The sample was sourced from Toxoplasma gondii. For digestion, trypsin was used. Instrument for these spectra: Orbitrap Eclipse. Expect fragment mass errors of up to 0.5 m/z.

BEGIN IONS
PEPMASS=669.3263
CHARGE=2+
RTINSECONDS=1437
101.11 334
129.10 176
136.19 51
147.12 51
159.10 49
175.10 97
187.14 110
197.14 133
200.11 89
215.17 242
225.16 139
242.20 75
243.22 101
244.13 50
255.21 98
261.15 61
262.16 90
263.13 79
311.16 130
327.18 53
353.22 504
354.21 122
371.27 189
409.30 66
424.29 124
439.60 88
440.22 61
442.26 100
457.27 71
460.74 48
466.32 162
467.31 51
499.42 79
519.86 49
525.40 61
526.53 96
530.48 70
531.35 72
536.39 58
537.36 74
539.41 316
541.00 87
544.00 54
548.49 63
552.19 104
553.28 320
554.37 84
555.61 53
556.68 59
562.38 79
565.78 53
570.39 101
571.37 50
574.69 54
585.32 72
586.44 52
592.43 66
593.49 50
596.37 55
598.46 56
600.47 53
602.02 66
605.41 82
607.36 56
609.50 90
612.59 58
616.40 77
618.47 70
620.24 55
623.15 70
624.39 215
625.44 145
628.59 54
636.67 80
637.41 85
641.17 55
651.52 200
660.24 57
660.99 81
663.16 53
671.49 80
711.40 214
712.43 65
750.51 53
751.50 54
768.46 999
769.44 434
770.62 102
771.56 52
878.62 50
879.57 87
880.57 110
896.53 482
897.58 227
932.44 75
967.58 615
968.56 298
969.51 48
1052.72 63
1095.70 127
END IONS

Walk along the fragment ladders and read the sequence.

From precursor m/z 669.3263 and charge 2+, the neutral mass comes to 1336.638 Da.

y ladder, read from the C-terminal end, beginning with water plus a proton (19.018):
y1 175.10: +156.08 = R
y2 262.16: +87.06 = S
y3 409.30: +147.14 = F
y4 466.32: +57.02 = G
y5 553.28: +86.96 = S
y6 624.39: +71.11 = A
y7 711.40: +87.01 = S
y8 768.46: +57.06 = G
y9 896.53: +128.07 = K/Q
y10 967.58: +71.05 = A
y11 1095.70: +128.12 = K/Q
From the final y ion to the whole peptide (MH+): 241.95 = maybe E + L/I, or K/Q + N; order not shown

In the b series, reading runs from the N-terminus and begins at a proton (1.007):
b2 243.22: +242.21 = maybe E + L/I, or K/Q + N; order not shown
b3 371.27: +128.05 = K/Q
b4 442.26: +70.99 = A
b5 570.39: +128.13 = K/Q

From these steps alone: [gap 242.21](K/Q)A(K/Q)GSASGFSR.

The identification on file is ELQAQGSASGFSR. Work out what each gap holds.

242.21 Da is EL, whose residues add up to 242.127.
Its calculated mass is 1336.637 Da, and the precursor gives 1336.638.

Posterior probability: 99%
Ions assigned: y_8 768.46; y_10 967.58; b_3-18 353.22; y_9 896.53; y_8 13C 769.44; y_5 553.28; y_11-18^2+ 539.41; y_10 13C 968.56; a_2 215.17; y_9 13C 897.58; y_6 624.39; y_7 711.40; b_3 371.27; y_4 466.32; b_2-18 225.16; y_11 1095.70; b_4-18 424.29; b_2 243.22; b_5 570.39; b_4 442.26; y_1 175.10; y_2 262.16; y_5 13C 554.37; y_3 409.30; y_7 13C 712.43; y_5-17 536.39; y_6-17 607.36; y_8-17 751.50; y_8-18 750.51; y_4 13C 467.31; b_5 13C 571.37